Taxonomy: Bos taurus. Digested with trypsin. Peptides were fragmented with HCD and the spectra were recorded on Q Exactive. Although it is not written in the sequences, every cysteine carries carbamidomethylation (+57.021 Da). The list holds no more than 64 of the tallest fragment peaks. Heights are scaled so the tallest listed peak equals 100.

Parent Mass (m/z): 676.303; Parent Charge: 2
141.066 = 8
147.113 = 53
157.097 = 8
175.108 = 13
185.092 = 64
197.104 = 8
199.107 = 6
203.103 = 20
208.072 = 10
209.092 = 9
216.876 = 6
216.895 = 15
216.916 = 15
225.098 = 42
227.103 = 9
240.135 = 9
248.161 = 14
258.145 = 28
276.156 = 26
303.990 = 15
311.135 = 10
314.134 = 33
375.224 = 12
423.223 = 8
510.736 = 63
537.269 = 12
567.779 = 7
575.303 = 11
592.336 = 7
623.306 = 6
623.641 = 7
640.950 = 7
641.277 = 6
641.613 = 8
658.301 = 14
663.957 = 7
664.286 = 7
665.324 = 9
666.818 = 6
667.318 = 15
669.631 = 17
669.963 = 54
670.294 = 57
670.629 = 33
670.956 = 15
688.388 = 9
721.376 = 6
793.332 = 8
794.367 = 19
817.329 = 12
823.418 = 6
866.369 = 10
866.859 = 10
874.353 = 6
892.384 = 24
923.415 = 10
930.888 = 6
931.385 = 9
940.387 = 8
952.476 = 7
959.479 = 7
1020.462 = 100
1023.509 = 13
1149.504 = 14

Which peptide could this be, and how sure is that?
TTEPEEQNFEK
Certainty: secure

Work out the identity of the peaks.
mz,ion
147.113,y1 +K
276.156,y2 +E
423.223,y3 +F
537.269,y4 +N
665.324,y5 +Q
794.367,y6 +E
923.415,y7 +E
1020.462,y8 +P
510.736,y8(2+)
1149.504,y9 +E
203.103,b2 +TT
258.145,y2-18
185.092,b2-18
314.134,b3-18
175.108,a2
199.107,EP-28 internal
209.092,EP-18 internal
227.103,EP internal

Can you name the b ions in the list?
b2.